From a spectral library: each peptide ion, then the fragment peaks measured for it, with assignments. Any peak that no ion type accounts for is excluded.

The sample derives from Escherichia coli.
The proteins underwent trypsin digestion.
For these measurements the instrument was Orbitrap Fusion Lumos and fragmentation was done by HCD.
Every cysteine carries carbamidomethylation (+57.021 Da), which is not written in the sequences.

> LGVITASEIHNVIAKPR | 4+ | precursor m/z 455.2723
157.097 : 7 = GV internal,
171.113 : 13 = b2,
173.093 : 5 = TA internal,
185.165 : 17 = VI-CO internal,
187.144 : 9 = IT-CO internal,
197.129 : 7 = IT-H2O internal,
213.160 : 9 = VI internal,
215.140 : 16 = IT internal,
225.124 : 12 = EI-H2O internal,
242.187 : 6 = a3,
243.135 : 8 = EI internal,
270.182 : 20 = b3,
272.172 : 9 = y2,
445.591 : 11 = y12+++,
467.784 : 19 = y8++,
471.305 : 10 = y4,
479.274 : 52 = y13+++,
516.968 : 56 = y14+++,
549.992 : 18 = y15+++,
568.998 : 30 = y16+++,
584.389 : 12 = y5,
588.846 : 8 = y10++,
623.852 : 5 = y11-NH3++,
632.364 : 43 = y11++,
667.883 : 61 = y12++,
718.407 : 100 = y13++,
765.941 : 5 = y14-H2O++,
774.950 : 32 = y14++,
797.501 : 10 = y7,
934.559 : 10 = y8
Confidence: 99%

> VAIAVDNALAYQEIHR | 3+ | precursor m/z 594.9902
158.093 : 10 = y1-NH3,
171.113 : 44 = b2,
175.119 : 23 = y1,
284.198 : 23 = b3,
355.235 : 10 = b4,
538.288 : 28 = y14+++,
665.333 : 29 = y11++,
682.365 : 10 = y5,
714.868 : 58 = y12++,
750.387 : 100 = y13++,
754.412 : 23 = b8,
806.928 : 63 = y14++,
807.430 : 72 = y14++ M+1,
842.447 : 17 = y15++,
842.949 : 25 = y15++ M+1,
845.428 : 19 = y6,
916.466 : 34 = y7,
1029.551 : 18 = y8
Confidence: 99%

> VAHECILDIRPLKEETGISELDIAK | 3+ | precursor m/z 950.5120
209.104 : 3 = AH internal,
218.150 : 10 = y2,
267.110 : 6 = HE internal,
308.173 : 23 = b3,
331.235 : 10 = y3,
437.216 : 15 = b4,
446.262 : 4 = y4,
559.346 : 5 = y5,
597.247 : 9 = b5,
604.317 : 5 = b10++,
710.331 : 10 = b6,
773.435 : 4 = b13++,
775.423 : 7 = y7,
823.417 : 6 = b7,
837.956 : 3 = b14++,
893.808 : 53 = y23+++,
900.001 : 10 = y16++,
902.477 : 7 = b15++,
917.487 : 14 = y24+++,
938.443 : 57 = b8,
944.507 : 13 = prec-H2O+++,
953.000 : 5 = b16++,
956.543 : 100 = y17++,
1014.057 : 11 = y18++,
1038.053 : 3 = b18++,
1038.557 : 7 = b18++ M+1,
1046.574 : 4 = y10,
1051.525 : 3 = b9,
1070.599 : 12 = y19++,
1127.140 : 10 = y20++,
1146.092 : 3 = b20++,
1198.651 : 4 = y21-NH3++,
1202.635 : 2 = b21++,
1207.157 : 24 = y21++,
1260.148 : 19 = b22++,
1262.672 : 3 = y22-H2O++,
1271.678 : 24 = y22++,
1316.688 : 7 = b23++,
1340.211 : 3 = y23++,
1352.208 : 6 = b24++,
1642.904 : 3 = y15
Confidence: 99%